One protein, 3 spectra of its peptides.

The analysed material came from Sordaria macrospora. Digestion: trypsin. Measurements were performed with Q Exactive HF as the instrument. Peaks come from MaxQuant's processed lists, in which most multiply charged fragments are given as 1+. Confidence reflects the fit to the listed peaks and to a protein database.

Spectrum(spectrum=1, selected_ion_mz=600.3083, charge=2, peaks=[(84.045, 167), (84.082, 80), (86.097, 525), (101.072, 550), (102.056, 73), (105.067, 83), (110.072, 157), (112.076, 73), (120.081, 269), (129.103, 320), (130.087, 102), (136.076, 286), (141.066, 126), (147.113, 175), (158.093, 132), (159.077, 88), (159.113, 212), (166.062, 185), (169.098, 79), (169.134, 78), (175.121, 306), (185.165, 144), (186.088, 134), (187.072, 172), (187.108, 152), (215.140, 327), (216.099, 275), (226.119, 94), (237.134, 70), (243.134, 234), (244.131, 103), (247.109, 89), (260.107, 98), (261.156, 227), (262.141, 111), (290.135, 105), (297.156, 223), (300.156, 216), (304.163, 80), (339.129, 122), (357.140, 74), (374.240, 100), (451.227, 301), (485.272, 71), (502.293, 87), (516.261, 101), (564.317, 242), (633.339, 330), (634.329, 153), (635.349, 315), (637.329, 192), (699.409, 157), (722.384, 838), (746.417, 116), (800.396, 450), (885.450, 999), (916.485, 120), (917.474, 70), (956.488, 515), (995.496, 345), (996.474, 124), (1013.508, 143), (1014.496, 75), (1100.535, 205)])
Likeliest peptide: VSQYSALFER
Conf.: near certain, 99%
Fragment matches:
imm. E-H2O: 84.045
imm. L/I: 86.097
imm. Q: 101.072
imm. E: 102.056
imm. F: 120.081
imm. Y: 136.076
internal SA-H2O: 141.066
y1-NH3+: 158.093
internal SA: 159.077
a2+: 159.113
b2-H2O+: 169.098
y1+: 175.121
b2+: 187.108
internal SQ: 216.099
b3-H2O+: 297.156
y2+: 304.163
y3+: 451.227
y4+: 564.317
y5+: 635.349
y6+: 722.384
y7+: 885.450
y8-H2O+: 995.496
y8-NH3+: 996.474
y8+: 1013.508
y9+: 1100.535

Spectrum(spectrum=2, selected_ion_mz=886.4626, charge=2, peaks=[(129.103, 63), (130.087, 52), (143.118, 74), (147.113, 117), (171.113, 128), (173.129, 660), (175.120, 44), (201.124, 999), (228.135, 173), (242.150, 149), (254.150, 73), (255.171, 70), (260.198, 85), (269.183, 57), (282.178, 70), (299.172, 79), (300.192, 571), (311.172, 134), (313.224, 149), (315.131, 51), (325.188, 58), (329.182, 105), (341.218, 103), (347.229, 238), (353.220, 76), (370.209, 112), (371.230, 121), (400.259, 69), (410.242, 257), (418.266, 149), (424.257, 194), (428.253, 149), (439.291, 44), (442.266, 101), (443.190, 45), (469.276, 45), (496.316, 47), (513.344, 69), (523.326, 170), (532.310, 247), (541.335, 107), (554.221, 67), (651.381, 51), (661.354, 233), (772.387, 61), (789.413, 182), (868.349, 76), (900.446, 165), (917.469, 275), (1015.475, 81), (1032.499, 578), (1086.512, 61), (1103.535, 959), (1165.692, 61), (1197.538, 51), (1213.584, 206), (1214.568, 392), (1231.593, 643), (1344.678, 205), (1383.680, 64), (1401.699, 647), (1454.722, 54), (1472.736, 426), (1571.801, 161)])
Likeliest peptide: TVVAGLQADQQENASLK
Conf.: near certain, 99%
Fragment matches:
y1-H2O+: 129.103
y1-NH3+: 130.087
internal VA-CO: 143.118
y1+: 147.113
internal VA: 171.113
a2+: 173.129
b2+: 201.124
internal VAG: 228.135
internal LQ: 242.150
y2+: 260.198
internal GLQ: 299.172
b3+: 300.192
internal QAD: 315.131
internal VAGL: 341.218
y3+: 347.229
b4-H2O+: 353.220
internal AGLQ: 370.209
b4+: 371.230
y4-H2O+: 400.259
b5-H2O+: 410.242
y4+: 418.266
b5+: 428.253
internal QADQ: 443.190
a6+: 513.344
b6-H2O+: 523.326
y5+: 532.310
b6+: 541.335
b7-H2O+: 651.381
y6+: 661.354
y7-NH3+: 772.387
y7+: 789.413
y8-NH3+: 900.446
y8+: 917.469
y9-NH3+: 1015.475
y9+: 1032.499
y10-NH3+: 1086.512
y10+: 1103.535
y11-H2O+: 1213.584
y11-NH3+: 1214.568
y11+: 1231.593
y12+: 1344.678
y13-H2O+: 1383.680
y13+: 1401.699
y14-H2O+: 1454.722
y14+: 1472.736
y15+: 1571.801

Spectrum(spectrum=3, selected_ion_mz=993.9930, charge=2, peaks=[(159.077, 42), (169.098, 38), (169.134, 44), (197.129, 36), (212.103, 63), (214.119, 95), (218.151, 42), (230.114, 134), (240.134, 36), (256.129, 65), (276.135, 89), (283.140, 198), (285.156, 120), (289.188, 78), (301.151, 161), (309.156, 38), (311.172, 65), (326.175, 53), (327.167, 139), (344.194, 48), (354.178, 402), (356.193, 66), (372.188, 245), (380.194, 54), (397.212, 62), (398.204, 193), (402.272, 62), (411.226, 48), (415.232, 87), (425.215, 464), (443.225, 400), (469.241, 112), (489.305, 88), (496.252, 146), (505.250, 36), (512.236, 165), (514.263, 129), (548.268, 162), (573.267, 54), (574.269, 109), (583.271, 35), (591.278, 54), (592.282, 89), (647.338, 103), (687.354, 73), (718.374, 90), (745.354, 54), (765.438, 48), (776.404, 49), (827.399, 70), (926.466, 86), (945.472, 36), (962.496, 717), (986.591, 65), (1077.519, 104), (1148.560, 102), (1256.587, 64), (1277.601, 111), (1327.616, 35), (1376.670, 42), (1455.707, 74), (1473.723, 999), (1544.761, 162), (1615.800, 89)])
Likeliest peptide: SAAAAAAPVEADPFAVNTDAK
Conf.: near certain, 99%
Fragment matches:
b2+: 159.077
internal AP: 169.098
internal PV-CO: 169.134
internal PV: 197.129
b3-H2O+: 212.103
internal VN: 214.119
y2+: 218.151
b3+: 230.114
internal AAP: 240.134
b4-H2O+: 283.140
internal AVN: 285.156
b4+: 301.151
internal AAAP: 311.172
a5+: 344.194
b5-H2O+: 354.178
b5+: 372.188
internal APVE: 397.212
a6+: 415.232
b6-H2O+: 425.215
b6+: 443.225
b7-H2O+: 496.252
internal PVEAD: 512.236
b7+: 514.263
y5+: 548.268
y6+: 647.338
y7+: 718.374
y9-NH3+: 945.472
y9+: 962.496
y10+: 1077.519
y11+: 1148.560
y12+: 1277.601
y13+: 1376.670
y14-H2O+: 1455.707
y14+: 1473.723
y15+: 1544.761
y16+: 1615.800

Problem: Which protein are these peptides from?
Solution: EDE1 protein (SMACR_08160, A0A8S8ZCT8).

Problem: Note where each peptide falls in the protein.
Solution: VSQYSALFER (154-163), TVVAGLQADQQENASLK (633-649), SAAAAAAPVEADPFAVNTDAK (899-919).

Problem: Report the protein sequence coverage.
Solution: 48 of 1332 residues covered (4%).